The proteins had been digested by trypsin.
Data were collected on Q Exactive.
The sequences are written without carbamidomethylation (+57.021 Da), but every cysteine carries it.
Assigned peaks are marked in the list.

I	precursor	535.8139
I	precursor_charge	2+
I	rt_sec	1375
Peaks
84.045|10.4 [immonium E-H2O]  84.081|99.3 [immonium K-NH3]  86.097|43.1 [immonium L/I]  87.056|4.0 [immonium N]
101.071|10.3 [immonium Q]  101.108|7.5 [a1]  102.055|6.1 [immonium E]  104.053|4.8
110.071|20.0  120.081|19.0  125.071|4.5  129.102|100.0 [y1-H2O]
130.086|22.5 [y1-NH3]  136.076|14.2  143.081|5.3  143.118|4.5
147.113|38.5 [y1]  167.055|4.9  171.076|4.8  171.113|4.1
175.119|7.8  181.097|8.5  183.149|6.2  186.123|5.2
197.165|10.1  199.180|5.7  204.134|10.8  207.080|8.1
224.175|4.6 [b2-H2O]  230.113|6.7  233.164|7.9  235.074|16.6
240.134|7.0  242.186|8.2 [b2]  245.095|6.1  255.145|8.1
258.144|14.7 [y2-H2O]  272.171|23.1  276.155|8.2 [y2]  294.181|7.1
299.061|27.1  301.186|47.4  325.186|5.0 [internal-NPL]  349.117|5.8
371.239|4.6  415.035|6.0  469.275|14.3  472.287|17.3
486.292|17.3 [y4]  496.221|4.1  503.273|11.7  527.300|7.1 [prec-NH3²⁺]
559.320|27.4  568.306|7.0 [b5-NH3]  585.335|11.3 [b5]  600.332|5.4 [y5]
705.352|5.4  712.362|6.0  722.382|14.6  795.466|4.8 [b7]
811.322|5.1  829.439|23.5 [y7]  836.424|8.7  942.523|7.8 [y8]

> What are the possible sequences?
#1 KLTQNPLEK, probability 0.99

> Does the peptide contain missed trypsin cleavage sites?
1, located after K1.

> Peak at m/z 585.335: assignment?
The identity of the m/z 585.335 peak is b5: the first 5 residues (KLTQN), charge 1+.

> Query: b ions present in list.
b2, b5 and b7.

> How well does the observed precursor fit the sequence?
m/z calculated: 535.8139. Resulting error: +0.1 ppm.